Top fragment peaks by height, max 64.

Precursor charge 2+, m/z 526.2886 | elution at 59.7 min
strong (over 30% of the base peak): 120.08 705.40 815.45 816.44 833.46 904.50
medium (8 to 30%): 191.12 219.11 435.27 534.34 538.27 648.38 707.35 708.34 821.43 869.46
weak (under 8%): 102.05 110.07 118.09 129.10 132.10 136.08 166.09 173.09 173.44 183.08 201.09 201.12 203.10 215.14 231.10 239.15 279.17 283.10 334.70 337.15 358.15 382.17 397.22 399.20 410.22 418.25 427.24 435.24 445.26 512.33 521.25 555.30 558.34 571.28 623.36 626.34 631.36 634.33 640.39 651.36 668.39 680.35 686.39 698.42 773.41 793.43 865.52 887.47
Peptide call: FAQGNVRLF [firm, 99%]
Calculated monoisotopic mass: 1050.5611 Da | Explained intensity: 67% | Backbone bonds with an ion: 8 of 8 | Protein match: Fatty acid 2-hydroxylase (FA2H, Q7L5A8) | Residues: 191-199 | Organism: Homo sapiens | Neutral mass: 1050.563 Da | Residues whose order the peaks leave open: none
Assignments: 166.09 y1, 279.17 y2, 435.27 y3, 534.34 y4, 648.38 y5, 705.40 y6, 833.46 y7, 904.50 y8, 219.11 b2, 773.41 b7, 418.25 y3-NH3, 631.36 y5-NH3, 816.44 y7-NH3, 887.47 y8-NH3, 869.46 b8-NH3, 435.24 b8-NH3²⁺, 191.12 a2, 399.20 QGNV internal, 427.24 GNVR internal, 120.08 Imm-F

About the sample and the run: The material is from Homo sapiens. Digestion: none; peptides measured without protease treatment. The instrument was Orbitrap Fusion.